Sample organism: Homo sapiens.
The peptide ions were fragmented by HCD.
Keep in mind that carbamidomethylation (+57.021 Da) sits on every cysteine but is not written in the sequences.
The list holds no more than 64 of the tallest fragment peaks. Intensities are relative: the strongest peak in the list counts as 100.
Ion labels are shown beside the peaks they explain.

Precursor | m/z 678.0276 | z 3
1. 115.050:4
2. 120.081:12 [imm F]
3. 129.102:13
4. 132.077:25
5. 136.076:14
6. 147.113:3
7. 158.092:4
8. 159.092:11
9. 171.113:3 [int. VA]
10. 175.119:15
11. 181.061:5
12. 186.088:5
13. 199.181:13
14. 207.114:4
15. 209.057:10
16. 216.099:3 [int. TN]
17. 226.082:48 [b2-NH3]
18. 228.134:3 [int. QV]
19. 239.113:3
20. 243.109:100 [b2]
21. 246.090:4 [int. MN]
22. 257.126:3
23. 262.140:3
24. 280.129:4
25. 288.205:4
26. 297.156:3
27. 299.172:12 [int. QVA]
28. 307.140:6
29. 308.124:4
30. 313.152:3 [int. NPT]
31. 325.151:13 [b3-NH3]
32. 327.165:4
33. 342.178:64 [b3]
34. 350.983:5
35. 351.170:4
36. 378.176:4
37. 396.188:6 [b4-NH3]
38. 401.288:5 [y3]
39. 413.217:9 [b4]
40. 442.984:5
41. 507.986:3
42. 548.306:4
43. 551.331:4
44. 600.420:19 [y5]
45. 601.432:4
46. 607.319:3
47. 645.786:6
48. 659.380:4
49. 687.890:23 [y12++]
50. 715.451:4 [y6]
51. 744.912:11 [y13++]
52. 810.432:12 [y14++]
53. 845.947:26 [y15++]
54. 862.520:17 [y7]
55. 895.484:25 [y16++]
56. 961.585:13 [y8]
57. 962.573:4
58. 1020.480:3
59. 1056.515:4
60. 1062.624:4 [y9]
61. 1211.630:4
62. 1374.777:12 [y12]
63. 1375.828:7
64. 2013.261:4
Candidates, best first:
1) NQVAMNPTNTVFDAKRLI: very high
Mods: none; Formula: C88H146N26O27S; Monoisotopic mass: 2031.0571 Da; Precursor mass error: +1.9 ppm; Protein: Heat shock cognate 71 kDa protein (HSPA8, P11142); Position in protein: 57-74; Species: Homo sapiens; Residues the ladder does not order: N1-Q2, P7-N9, A14-K15, R16-I18